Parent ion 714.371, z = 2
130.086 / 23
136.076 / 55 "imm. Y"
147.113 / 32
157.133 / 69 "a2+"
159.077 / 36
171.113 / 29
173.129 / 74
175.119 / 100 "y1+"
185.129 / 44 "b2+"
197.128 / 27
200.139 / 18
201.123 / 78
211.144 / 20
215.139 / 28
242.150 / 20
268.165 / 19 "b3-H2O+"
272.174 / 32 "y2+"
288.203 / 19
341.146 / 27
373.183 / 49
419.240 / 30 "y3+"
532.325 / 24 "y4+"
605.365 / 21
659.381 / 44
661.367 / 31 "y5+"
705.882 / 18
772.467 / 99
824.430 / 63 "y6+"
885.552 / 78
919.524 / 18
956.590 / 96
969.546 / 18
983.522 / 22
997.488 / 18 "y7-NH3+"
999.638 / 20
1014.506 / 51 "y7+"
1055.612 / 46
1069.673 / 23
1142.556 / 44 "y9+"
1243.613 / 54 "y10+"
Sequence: ALTGAW(+3.99)YEIFPR
Confidence: 90%
Modified residues: oxidation to kynurenine on W6; Calculated mass: 1426.7245 Da; Residues whose order the peaks leave open: A1-L2, G4-A5

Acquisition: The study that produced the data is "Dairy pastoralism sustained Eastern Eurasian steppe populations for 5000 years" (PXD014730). The sample: organism: Homo sapiens (ancient); material: dental calculus; extract: demineralized, SP3 protein extraction. For digestion, trypsin was used. The experiment used Q Exactive as its mass spectrometer.